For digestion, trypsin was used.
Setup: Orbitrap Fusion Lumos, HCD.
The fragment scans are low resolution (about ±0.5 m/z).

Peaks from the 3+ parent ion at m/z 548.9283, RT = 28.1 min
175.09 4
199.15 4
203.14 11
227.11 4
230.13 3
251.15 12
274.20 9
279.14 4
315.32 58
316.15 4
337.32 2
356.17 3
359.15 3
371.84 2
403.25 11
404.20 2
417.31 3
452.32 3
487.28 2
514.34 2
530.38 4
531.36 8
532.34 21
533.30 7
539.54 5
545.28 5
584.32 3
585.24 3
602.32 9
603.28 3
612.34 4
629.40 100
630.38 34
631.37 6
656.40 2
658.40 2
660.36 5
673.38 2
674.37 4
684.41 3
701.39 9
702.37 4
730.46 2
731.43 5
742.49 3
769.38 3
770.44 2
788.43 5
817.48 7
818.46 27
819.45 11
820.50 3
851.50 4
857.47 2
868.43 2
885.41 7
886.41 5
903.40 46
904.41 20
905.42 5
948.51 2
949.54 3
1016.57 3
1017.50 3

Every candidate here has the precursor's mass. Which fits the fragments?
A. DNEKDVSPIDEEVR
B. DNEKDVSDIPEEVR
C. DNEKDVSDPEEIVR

(B)
Per candidate, the matched b and y ions number 12 for A, 18 for B and 14 for C.

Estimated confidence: almost certain
Fragment annotation: y1 = 175.09, b2 = 230.13, y2 = 274.20, y5++ = 315.32, b3 = 359.15, y3 = 403.25, y3 isotope = 404.20, b8++ = 452.32, b4 = 487.28, y4-H2O = 514.34, y4 = 532.34, y4 isotope = 533.30, b5-H2O = 584.32, b5-NH3 = 585.24, b5 = 602.32, b5 isotope = 603.28, y5-NH3 = 612.34, y5 = 629.40, y5 isotope = 630.38, b6 = 701.39, b6 isotope = 702.37, y6 = 742.49, b7 = 788.43, y7 = 857.47, b8-H2O = 885.41, b8 = 903.40, b8 isotope = 904.41, b9 = 1016.57